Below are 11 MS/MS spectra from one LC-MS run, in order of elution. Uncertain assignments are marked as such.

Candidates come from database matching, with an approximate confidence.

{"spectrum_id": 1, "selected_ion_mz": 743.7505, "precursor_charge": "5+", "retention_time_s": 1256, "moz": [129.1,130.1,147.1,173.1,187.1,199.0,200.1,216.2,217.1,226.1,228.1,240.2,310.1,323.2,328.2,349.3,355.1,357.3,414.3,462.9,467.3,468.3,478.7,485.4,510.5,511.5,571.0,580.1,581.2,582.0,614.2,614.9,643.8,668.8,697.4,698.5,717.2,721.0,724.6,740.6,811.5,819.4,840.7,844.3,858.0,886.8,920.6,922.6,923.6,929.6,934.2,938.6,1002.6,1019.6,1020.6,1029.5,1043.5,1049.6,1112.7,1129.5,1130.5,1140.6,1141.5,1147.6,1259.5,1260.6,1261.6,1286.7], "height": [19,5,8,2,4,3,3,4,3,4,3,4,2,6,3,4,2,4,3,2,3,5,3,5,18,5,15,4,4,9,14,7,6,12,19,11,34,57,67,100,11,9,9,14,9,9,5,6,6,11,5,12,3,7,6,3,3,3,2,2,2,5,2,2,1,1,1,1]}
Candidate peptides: unassigned
Observed mass: 3713.716 Da

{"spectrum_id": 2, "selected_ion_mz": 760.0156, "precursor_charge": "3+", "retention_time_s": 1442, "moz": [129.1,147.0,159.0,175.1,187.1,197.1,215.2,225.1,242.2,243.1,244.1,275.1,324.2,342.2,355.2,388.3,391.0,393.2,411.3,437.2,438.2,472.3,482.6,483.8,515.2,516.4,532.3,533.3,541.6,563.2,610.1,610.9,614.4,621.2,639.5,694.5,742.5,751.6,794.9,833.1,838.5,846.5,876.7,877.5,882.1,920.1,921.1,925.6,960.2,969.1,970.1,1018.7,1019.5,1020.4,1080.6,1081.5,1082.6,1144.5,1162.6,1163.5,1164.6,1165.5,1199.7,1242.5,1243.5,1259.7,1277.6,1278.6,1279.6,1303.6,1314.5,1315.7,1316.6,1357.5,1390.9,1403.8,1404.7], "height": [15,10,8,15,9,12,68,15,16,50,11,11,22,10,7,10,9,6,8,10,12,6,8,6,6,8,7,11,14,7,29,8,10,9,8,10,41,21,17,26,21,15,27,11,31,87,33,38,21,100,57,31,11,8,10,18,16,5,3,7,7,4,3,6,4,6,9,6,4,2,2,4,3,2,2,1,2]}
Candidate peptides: {"ELVSSSSSGS[+79.9663]DSDSEVEKKLK": "35%", "ELVSSSSSGSDS[+79.9663]DSEVEKKLK": "25%", "ELVSSSSS[+79.9663]GSDSDSEVEKKLK": "20%", "ELVSSSSSGSDSDS[+79.9663]EVEKKLK": "10%"}
The doubt is over which residue is modified.
Protein's organism: Mus musculus | Observed mass: 2277.025 Da
Peak assignments (first sequence):
129.1 y1-H2O
147.0 y1
215.2 a2
225.1 b2-H2O
242.2 y2-H2O
243.1 b2
324.2 b3-H2O
342.2 b3
388.3 y3
411.3 b4-H2O
437.2 y7++
482.6 y12+++
639.5 y11++
694.5 b14-H2O++
742.5 y13-H2O++
751.6 y13++
794.9 y14++
833.1 b17-H3PO4++ or y16-H3PO4++
838.5 y15++
876.7 y17-H3PO4++
882.1 y16++ or b17++
920.1 y18-H3PO4++
925.6 y17++
969.1 y18++
1018.7 y19++
1144.5 y10-H2O
1162.6 y10
1259.7 y11-H2O
1277.6 y11
1278.6 y11 13C
1403.8 y13-H3PO4

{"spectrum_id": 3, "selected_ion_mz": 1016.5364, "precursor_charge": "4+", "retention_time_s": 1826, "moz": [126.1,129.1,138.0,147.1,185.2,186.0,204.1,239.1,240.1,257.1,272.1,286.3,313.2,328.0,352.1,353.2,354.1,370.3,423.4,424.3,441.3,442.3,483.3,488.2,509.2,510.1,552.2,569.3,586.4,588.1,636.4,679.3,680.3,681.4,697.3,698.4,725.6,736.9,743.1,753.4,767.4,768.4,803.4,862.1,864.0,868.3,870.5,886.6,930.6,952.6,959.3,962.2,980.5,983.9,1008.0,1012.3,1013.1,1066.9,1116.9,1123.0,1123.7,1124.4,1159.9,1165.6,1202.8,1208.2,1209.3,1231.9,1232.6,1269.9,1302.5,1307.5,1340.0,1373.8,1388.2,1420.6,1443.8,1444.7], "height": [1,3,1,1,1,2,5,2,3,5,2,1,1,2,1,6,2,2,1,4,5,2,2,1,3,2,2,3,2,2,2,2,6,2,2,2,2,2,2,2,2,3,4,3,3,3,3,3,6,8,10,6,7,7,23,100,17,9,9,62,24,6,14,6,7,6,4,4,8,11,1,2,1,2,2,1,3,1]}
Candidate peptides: {"QQLAQQPANGAAPLKEDAVSKGPSAPFVSPHSSTRPPPAK as its M+1 isotope": "80%", "QQLAQQPAN[+0.9840]GAAPLKEDAVSKGPSAPFVSPHSSTRPPPAK": "5%"}
The 1 Da shift has two readings: isotope or deamidation.
Protein's organism: Mus musculus | Observed mass: 4062.116 Da (M+1 peak)
Peak assignments (first sequence):
240.1 b2-NH3
257.1 b2
353.2 b3-NH3
354.1 b3-NH3 13C
424.3 b4-NH3
441.3 b4
509.2 y5
552.2 b5-NH3
569.3 b5
588.1 y11++
679.3 b6-H2O
680.3 b6-NH3
681.4 b6-NH3 13C
697.3 b6
930.6 y18++
959.3 y19++
1066.9 y21++ or y32+++
1116.9 y34-H2O+++ or y34-NH3+++
1123.0 y34+++
1208.2 y36+++
1231.9 y37+++

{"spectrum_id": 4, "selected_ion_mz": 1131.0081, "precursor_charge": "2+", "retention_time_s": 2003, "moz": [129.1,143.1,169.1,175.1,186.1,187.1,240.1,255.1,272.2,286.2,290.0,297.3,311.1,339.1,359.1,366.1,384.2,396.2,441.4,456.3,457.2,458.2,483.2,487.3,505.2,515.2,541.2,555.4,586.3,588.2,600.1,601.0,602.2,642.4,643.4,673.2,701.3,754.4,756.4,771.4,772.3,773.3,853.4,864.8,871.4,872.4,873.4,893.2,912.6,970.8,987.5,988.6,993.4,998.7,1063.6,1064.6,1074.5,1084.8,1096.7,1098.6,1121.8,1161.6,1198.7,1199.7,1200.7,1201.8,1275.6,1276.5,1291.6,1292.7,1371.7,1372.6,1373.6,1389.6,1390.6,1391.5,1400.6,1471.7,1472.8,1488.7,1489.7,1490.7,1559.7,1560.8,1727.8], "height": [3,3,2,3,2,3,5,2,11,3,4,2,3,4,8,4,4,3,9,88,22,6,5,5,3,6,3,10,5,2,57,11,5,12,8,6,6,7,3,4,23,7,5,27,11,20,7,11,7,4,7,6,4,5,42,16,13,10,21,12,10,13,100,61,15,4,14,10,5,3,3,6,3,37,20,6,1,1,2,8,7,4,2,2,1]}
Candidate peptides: {"VGECSGPAAVN[+0.9840]NSSDTESVPSPR": "40%", "VGECSGPAAVNNSSDTESVPSPR as its M+1 isotope": "35%", "VGECSGPAAVNN[+0.9840]SSDTESVPSPR": "25%"}
Protein's organism: Mus musculus | Observed mass: 2260.002 Da
Peak assignments (first sequence):
129.1 a2
175.1 y1
255.1 y2-NH3
272.2 y2
286.2 b3
359.1 y3
456.3 y4
457.2 y4 13C
505.2 a6
515.2 b6-H2O
555.4 y5
642.4 y6
673.2 a8
701.3 b8
771.4 y7
772.3 b9
773.3 b9 13C
853.4 b10-H2O
864.8 y17++
871.4 b10
872.4 y8
873.4 y8 13C
987.5 y9
1074.5 y10
1121.8 precursor-H2O++
1161.6 y11
1275.6 y12
1276.5 y12 13C
1389.6 b15
1390.6 y13
1391.5 y13 13C
1471.7 y14-H2O

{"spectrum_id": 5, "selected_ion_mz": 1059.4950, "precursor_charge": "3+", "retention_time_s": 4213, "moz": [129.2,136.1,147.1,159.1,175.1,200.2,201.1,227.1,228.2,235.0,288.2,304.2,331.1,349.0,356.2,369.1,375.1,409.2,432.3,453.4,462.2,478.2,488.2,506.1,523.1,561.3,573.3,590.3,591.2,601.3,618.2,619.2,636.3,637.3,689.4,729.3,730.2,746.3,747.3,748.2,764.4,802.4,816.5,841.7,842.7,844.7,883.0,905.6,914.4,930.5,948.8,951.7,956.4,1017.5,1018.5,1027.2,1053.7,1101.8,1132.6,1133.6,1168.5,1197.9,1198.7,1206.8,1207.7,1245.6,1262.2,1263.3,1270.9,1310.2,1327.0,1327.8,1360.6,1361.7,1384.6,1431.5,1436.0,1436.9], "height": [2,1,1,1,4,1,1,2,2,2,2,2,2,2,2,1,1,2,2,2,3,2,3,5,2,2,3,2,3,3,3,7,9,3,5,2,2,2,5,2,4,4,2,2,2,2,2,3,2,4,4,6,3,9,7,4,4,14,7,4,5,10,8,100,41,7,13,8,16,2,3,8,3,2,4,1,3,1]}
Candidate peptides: {"SSMCNLQPLGQDRN[+0.9840]SLADLDSQLQEQER": "35%", "SSMCNLQPLGQDRNSLADLDSQLQEQER as its M+1 isotope": "30%", "SSMCNLQPLGQ[+0.9840]DRNSLADLDSQLQEQER": "20%"}
Observed mass: 3175.463 Da
Peak assignments (first sequence):
288.2 b3-H2O
304.2 y2
409.2 b4
432.3 y3
506.1 b5-NH3
523.1 b5
561.3 y4
618.2 b6-H2O
619.2 b6-NH3
636.3 b6
637.3 b6 13C
689.4 y5
747.3 b7-NH3
748.2 b7-NH3 13C
764.4 b7
802.4 y6
930.5 y7
956.4 b9-H2O
1017.5 y8
1101.8 y19++
1132.6 y9
1133.6 y9 13C
1206.8 y21++
1245.6 y10
1262.2 y22-H2O++
1270.9 y22++
1327.8 y23++
1360.6 y11
1361.7 y11 13C

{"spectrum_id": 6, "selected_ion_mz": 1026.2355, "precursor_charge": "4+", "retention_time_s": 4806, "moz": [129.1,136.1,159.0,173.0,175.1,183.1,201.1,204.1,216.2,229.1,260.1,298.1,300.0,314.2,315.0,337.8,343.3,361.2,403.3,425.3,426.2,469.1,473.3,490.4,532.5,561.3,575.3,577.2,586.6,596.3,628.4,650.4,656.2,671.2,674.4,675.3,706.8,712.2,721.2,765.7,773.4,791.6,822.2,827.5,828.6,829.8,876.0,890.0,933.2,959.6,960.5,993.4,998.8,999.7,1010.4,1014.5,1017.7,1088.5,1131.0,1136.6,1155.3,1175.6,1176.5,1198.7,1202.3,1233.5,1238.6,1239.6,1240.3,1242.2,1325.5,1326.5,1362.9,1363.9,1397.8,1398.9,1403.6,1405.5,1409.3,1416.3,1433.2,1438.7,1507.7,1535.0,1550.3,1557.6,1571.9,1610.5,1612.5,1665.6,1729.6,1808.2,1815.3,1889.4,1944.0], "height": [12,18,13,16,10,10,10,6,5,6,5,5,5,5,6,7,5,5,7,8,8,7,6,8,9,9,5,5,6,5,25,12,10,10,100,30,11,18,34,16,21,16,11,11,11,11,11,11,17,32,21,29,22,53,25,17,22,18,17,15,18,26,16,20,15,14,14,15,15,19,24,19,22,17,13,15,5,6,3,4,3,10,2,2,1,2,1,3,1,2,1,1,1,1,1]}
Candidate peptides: {"LSHSPQPPNLGDPVEHLSETSGDSLEAMSEGEVPSPFAR as its M+1 isotope": "85%"}
Formula: C175H270N48O64S | Calculated mass: 4099.9069 Da | Observed mass: 4100.913 Da (M+1 peak) | Order not fixed by the main ion series: L1-S2, H3-S4, P5-Q6, P7-P13, V14-E26, A27-M28, G31-E32, P36-A38
Peak assignments:
173.0 a2
175.1 y1
183.1 b2-H2O
201.1 b2
229.1 y2-NH3
337.8 y6++
425.3 b4
473.3 y4-NH3
490.4 y4
577.2 y5
650.4 b6
671.2 b13++
674.4 y6
675.3 y6 13C
773.4 y7
959.6 y9
960.5 y9 13C
1088.5 y10
1175.6 y11
1176.5 y11 13C
1362.9 b26++

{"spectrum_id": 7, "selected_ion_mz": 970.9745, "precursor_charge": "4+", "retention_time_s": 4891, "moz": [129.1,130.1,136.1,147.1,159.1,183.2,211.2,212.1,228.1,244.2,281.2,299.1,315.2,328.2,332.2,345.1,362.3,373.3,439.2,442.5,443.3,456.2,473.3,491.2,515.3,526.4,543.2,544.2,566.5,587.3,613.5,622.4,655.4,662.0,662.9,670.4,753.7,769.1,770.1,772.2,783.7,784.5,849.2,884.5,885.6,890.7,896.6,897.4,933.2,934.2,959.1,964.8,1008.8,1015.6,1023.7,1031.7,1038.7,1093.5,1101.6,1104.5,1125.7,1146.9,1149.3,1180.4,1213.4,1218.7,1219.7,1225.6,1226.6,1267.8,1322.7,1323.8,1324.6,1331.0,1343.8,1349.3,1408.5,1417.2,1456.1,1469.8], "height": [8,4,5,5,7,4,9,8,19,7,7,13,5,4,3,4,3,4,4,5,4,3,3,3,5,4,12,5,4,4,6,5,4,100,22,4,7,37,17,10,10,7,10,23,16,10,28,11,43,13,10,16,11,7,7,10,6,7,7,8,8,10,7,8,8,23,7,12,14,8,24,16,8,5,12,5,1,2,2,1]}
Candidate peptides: {"VQSQESEATSWLSKEEPVPNSPFPPLMPLSHDTSK as its M+1 isotope": "80%", "VQSQESEATSWLSKEEPVPN[+0.9840]SPFPPLMPLSHDTSK": "5%"}
The 1 Da shift has two readings: isotope or deamidation.
Protein's organism: Mus musculus | Observed mass: 3879.869 Da (M+1 peak)
Peak assignments (first sequence):
129.1 y1-H2O
147.1 y1
159.1 imm W
211.2 b2-NH3
228.1 b2
315.2 b3
443.3 b4
587.3 y5
613.5 y11++
662.0 y12++
884.5 y8
885.6 y8 13C
933.2 y17++
959.1 b17++
1008.8 b18++
1015.6 y9
1146.9 y31+++
1218.7 y33+++
1225.6 y11
1267.8 y23++
1322.7 y12
1323.8 y12 13C
1417.2 y25++
1469.8 y13

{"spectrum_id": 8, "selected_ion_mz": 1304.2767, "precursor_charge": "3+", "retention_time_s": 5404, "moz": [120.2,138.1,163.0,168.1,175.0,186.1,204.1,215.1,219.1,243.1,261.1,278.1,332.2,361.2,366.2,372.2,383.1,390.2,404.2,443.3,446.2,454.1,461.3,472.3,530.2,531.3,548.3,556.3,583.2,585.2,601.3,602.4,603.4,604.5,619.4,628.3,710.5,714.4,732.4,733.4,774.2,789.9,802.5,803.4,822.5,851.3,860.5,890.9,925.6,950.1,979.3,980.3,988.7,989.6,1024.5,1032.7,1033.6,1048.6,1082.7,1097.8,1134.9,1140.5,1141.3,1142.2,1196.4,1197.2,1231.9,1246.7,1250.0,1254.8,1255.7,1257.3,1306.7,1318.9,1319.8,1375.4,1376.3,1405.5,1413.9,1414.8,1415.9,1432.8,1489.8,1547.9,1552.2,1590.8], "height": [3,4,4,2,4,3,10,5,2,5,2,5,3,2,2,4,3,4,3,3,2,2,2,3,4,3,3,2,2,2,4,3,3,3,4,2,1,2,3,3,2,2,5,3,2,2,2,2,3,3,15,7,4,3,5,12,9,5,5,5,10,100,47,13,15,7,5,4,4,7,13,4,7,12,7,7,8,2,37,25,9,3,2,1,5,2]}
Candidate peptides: {"ELFASALSNDLLQNCQVSEEDGRGEPAMESSQ[+0.9840]IVSR": "60%", "ELFASALSNDLLQN[+0.9840]CQVSEEDGRGEPAMESSQIVSR": "5%"}
The doubt is over which residue is modified.
Observed mass: 3909.808 Da
Peak assignments (first sequence):
120.2 imm F
175.0 y1
215.1 a2
243.1 b2
361.2 y3
372.2 b3-H2O
390.2 b3
443.3 b4-H2O
461.3 b4
530.2 b5-H2O
548.3 b5
585.2 y5-H2O
601.3 b6-H2O
619.4 b6
732.4 b7
860.5 y16++
1048.6 b10
1082.7 y20++
1318.9 y24++

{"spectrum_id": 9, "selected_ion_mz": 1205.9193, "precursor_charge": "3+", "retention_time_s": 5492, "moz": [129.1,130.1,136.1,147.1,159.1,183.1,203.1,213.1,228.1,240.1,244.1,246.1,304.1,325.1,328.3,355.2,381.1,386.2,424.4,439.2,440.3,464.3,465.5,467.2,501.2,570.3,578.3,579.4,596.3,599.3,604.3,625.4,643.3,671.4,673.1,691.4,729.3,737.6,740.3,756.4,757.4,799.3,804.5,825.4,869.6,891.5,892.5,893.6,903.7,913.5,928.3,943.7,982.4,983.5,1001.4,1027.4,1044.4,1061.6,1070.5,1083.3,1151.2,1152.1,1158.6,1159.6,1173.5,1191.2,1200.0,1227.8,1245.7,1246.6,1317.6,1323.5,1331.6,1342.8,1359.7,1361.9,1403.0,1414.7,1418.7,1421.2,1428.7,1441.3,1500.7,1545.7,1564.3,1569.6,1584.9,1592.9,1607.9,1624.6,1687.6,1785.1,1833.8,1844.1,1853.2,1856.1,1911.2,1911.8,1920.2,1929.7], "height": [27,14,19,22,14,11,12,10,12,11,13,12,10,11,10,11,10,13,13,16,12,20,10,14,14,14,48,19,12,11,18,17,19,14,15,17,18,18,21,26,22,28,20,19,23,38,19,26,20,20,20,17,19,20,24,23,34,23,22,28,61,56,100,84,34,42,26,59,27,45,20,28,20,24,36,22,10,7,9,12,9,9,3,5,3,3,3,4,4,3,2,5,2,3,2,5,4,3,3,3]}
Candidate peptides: {"SGSSPNLNMGVGGPGQAMASQAQQNSPGLSLINSMVK as its M+1 isotope": "90%"}
Formula: C148H248N46O53S3 | Calculated mass: 3613.7287 Da | Protein's organism: Mus musculus | Observed mass: 3614.736 Da (M+1 peak) | Order not fixed by the main ion series: S1-L7, N8-V11, G12-Q24, G28-L29, S34-M35
Peak assignments:
129.1 y1-H2O
147.1 y1
246.1 y2
464.3 y4
578.3 y5
579.4 y5 13C
625.4 b7-H2O
643.3 b7
691.4 y6
740.3 b8-NH3
804.5 y7
891.5 y8
892.5 y8 13C
928.3 b10-NH3
1027.4 b11-NH3
1044.4 b11
1061.6 y10
1158.6 y11
1159.6 y11 13C
1245.7 y12
1359.7 y13
1624.6 b18-H2O
1911.8 b21-NH3

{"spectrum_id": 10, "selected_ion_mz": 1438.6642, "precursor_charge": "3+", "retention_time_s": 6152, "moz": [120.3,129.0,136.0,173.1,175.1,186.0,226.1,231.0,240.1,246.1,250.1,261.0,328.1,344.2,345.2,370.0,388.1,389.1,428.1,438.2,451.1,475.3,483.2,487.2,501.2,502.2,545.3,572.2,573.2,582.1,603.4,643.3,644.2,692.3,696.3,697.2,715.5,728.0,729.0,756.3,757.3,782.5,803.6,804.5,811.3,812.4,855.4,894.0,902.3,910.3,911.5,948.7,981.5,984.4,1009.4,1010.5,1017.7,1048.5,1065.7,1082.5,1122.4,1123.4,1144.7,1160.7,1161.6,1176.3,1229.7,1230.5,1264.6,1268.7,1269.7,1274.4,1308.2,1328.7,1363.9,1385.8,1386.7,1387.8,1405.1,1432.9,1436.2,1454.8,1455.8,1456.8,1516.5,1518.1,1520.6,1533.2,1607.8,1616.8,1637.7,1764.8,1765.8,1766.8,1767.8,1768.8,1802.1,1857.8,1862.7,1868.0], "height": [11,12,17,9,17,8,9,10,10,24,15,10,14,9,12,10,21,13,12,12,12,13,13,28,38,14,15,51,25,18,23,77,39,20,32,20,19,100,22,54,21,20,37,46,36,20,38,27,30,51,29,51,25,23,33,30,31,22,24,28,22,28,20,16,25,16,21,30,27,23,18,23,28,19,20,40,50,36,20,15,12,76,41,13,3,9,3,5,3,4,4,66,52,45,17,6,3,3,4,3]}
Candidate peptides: {"FGMDKIYEGQVEVN[+0.9840]GGEYNVESIDGQPGAFTCYLDAGLAR": "60%", "FGMDKIYEGQVEVNGGEYNVESIDGQPGAFTCYLDAGLAR as its M+1 isotope": "15%"}
The 1 Da shift has two readings: isotope or deamidation.
Observed mass: 4312.971 Da
Peak assignments (first sequence):
136.0 imm Y
175.1 y1
246.1 y2
428.1 b7++
451.1 b4
487.2 y5
692.3 b6
715.5 y7
728.0 y14++
855.4 b7
981.5 y9
984.4 b8
1009.4 b18++
1082.5 y10
1229.7 y11
1230.5 y23++
1268.7 b11
1269.7 b11 13C
1432.9 precursor-H2O+++
1454.8 y14
1455.8 y14 13C
1607.8 b30-H2O++
1616.8 b30++
1637.7 y31++
1868.0 y18

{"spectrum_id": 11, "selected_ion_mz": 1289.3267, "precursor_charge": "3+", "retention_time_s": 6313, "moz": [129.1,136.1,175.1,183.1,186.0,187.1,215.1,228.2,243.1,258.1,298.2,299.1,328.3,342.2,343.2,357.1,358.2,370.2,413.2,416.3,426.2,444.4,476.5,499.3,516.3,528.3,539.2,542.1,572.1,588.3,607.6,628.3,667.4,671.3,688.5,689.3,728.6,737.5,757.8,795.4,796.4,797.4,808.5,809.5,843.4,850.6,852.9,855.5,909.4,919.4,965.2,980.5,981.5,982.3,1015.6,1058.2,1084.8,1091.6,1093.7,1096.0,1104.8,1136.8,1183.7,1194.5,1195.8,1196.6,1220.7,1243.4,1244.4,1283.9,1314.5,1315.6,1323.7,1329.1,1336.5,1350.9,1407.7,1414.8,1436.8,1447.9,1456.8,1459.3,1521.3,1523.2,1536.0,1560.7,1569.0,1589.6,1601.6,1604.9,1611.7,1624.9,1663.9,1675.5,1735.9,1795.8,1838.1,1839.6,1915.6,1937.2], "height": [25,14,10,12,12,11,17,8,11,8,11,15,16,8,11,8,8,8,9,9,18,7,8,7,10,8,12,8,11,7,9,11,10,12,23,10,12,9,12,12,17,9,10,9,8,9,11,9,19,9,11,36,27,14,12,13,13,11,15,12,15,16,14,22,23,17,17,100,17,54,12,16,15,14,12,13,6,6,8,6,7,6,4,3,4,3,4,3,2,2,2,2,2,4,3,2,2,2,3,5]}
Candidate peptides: {"NAIGGKFPLYNLGFGNNLN[+0.9840]YNFLETLALENHGLAR": "25%", "NAIGGKFPLYNLGFGNN[+0.9840]LNYNFLETLALENHGLAR": "20%", "NAIGGKFPLYNLGFGNNLNYN[+0.9840]FLETLALENHGLAR": "20%", "NAIGGKFPLYNLGFGN[+0.9840]NLNYNFLETLALENHGLAR": "15%"}
Observed mass: 3864.958 Da
Peak assignments (first sequence):
136.1 imm Y
175.1 y1
186.0 b2
228.2 y2-H2O
299.1 b3
328.3 a4
342.2 y3-NH3
413.2 b5
416.3 y4
588.3 b11++
667.4 y6
671.3 b7-NH3
688.5 b7
689.3 b7 13C
796.4 y7
797.4 y7 13C
909.4 y8
980.5 y9
981.5 y9 13C
1084.8 b20++
1093.7 y10
1194.5 y11
1323.7 y12
1336.5 b24++
1436.8 y13
1536.0 b28++
1589.6 y28++
1663.9 b16

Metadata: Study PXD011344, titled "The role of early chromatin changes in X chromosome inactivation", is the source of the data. The sample under study is from Mus musculus. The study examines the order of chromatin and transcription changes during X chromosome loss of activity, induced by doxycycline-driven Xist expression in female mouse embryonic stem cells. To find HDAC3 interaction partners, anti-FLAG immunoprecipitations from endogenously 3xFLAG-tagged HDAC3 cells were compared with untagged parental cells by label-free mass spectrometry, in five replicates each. Conditions of this sample: strain: TX1072 female embryonic stem cell line or derived clone; material: embryonic stem cell nuclear extract; extract: anti-FLAG immunoprecipitation, on-bead digest. The protein sample was treated with trypsin for digestion. Setup: Orbitrap Fusion, HCD. Fragment tolerance: 0.5 m/z.